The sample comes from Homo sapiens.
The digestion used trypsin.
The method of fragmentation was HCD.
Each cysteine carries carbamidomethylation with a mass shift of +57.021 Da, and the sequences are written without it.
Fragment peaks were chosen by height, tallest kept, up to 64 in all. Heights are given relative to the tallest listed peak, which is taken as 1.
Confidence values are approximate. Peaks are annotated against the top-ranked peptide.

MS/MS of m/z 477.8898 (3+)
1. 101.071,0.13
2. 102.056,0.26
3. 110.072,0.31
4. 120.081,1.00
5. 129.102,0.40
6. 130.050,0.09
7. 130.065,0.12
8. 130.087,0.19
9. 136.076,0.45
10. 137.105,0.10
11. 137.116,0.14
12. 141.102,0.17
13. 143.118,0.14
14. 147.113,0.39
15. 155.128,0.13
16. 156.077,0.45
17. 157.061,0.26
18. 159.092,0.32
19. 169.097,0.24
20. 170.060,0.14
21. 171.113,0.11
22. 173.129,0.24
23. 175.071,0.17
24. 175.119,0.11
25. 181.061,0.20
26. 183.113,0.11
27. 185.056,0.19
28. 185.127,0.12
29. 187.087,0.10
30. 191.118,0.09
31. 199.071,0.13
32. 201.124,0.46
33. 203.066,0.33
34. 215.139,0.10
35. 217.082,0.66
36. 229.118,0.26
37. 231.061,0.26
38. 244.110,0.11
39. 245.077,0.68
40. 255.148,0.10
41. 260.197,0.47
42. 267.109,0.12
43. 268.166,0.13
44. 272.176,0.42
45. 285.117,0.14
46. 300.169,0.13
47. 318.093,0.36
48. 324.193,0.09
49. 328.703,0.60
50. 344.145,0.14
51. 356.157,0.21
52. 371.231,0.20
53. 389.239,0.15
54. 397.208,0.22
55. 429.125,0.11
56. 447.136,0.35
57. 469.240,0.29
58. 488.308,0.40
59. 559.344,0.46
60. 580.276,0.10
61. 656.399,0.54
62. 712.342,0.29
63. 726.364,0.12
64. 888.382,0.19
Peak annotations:
147.11 y1 +K
260.20 y2 +L
389.24 y3 +E
488.31 y4 +V
559.34 y5 +A
656.40 y6 +P
328.70 y6^2
203.07 b2 +SD
318.09 b3 +D
447.14 b4 +E
129.10 y1-H2O
130.09 y1-NH3
371.23 y3-H2O
185.06 b2-H2O
429.13 b4-H2O
175.07 a2
268.17 int(PAV)
344.15 int(DEV)
397.21 int(PAVE)
102.06 immonium E
Possible identities:
  SDDEVDDPAVELK: 0.99
Modifications: none
Organism: Homo sapiens
Neutral mass: 1430.648 Da